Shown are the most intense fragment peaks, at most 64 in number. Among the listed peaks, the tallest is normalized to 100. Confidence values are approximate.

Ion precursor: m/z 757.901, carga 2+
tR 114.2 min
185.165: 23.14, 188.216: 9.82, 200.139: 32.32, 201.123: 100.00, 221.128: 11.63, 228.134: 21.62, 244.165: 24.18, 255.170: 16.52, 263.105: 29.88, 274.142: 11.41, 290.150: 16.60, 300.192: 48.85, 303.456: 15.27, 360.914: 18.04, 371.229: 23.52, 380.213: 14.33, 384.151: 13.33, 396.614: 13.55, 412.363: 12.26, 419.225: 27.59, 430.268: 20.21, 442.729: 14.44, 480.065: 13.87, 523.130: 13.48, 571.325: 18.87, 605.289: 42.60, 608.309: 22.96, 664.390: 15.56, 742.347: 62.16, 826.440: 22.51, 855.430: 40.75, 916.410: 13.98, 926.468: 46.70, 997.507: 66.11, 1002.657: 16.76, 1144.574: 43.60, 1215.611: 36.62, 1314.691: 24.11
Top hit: SLVAFAALHADGQSK, 99%
Modifications: none
Elemental formula: C67H107N19O21
Calculated monoisotopic mass: 1513.7889 Da
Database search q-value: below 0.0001
Protein match: 3-phosphoshikimate 1-carboxyvinyltransferase (aroA, Q8KB71)
Order not shown by the fragments: S1-L2, A10-D11, G12-K15
Fragment matches:
y4 419.225
y6 605.289
y7 742.347
y8 855.430
y9 926.468
y10 997.507
y11 1144.574
y12 1215.611
y12^2 608.309
y13 1314.691
b2 201.123
b3 300.192
b4 371.229
b6-H2O 571.325
internal-AFA 290.150

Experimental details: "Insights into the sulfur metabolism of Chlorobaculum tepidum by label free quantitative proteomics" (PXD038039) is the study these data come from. The sample was taken from Chlorobaculum tepidum TLS. Recorded for this sample: material: whole cell lysate; time: 40 hours post incubation. Digestion was done with trypsin. Fragmentation | HCD.